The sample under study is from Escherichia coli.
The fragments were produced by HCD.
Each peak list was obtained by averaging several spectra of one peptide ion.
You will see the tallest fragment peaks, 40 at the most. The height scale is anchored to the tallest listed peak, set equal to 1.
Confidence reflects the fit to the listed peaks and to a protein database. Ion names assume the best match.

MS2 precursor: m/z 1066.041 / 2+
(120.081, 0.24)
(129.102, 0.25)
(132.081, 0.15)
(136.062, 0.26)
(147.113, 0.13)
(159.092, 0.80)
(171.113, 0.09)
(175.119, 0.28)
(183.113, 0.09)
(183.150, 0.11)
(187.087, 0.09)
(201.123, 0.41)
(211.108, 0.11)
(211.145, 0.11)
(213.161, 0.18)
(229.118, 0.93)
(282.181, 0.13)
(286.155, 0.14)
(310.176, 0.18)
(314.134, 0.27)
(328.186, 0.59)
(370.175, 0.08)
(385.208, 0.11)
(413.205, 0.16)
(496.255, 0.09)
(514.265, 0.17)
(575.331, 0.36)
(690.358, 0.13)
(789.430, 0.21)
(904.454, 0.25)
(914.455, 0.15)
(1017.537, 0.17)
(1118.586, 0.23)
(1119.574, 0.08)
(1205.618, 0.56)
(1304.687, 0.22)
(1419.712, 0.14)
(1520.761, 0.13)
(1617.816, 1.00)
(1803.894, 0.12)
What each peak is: 175.119: y1 | 575.331: y5 | 690.358: y6 | 789.430: y7 | 904.454: y8 | 1017.537: y9 | 1118.586: y10 | 1205.618: y11 | 1304.687: y12 | 1419.712: y13 | 1520.761: y14 | 1617.816: y15 | 1803.894: y16 | 229.118: b2 | 328.186: b3 | 514.265: b4 | 211.108: b2-H2O | 310.176: b3-H2O | 496.255: b4-H2O | 201.123: a2 | 286.155: internal VW | 314.134: internal PTD | 413.205: internal PTDV | 159.092: imm W | 1119.574: y10 iso1
Match: EVVWPTDVSTLDVDAMVVR
Est. probability: 0.99
Modified residues: none | Elemental formula: C94H151N23O31S | Theoretical neutral mass: 2130.0667 Da | Bonds covered: 14 of 18 | Order not shown by the fragments: E1-V2, A15-V18